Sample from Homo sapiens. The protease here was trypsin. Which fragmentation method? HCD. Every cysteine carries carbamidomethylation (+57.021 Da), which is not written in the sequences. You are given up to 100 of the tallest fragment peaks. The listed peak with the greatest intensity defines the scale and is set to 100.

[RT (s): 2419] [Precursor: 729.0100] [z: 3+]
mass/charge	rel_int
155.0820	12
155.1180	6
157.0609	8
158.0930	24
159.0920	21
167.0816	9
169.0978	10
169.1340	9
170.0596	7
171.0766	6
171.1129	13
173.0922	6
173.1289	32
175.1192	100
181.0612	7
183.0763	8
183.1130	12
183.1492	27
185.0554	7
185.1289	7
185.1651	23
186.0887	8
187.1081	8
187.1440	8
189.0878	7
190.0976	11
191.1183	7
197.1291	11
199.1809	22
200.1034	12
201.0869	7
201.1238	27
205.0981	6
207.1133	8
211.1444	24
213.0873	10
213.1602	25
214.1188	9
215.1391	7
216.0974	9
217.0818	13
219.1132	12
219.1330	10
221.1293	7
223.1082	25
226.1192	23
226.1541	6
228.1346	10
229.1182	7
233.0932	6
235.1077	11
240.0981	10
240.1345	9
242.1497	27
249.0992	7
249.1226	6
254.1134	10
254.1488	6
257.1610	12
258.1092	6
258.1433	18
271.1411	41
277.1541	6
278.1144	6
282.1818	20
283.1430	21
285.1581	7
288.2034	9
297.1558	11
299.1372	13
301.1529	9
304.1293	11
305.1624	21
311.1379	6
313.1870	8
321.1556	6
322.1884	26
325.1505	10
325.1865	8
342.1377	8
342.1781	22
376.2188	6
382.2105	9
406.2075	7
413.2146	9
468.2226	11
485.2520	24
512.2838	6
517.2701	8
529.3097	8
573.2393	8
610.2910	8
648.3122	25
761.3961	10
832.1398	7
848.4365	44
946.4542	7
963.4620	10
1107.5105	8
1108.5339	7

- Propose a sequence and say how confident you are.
  * AAQAAVASYNMGSN[Deamidated]SIYYFR (confident, 98%)

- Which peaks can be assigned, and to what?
  175.12 is y1, 322.19 is y2, 485.25 is y3, 648.31 is y4, 761.40 is y5, 848.44 is y6, 963.46 is y7, 1107.51 is y9, 271.14 is b3, 342.18 is b4, 413.21 is b5, 512.28 is b6, 158.09 is y1-NH3, 305.16 is y2-NH3, 468.22 is y3-NH3, 254.11 is b3-NH3, 325.15 is b4-NH3, 240.13 is internal-VAS-H2O, 242.15 is internal-AAV, 258.14 is internal-VAS, 313.19 is internal-AAVA

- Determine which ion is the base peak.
  Peak at m/z 175.1192, assigned y1: the last residue (R), charge 1+.

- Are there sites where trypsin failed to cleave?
  Missed cleavages: none.

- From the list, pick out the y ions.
  y1, y2, y3, y4, y5, y6, y7 and y9.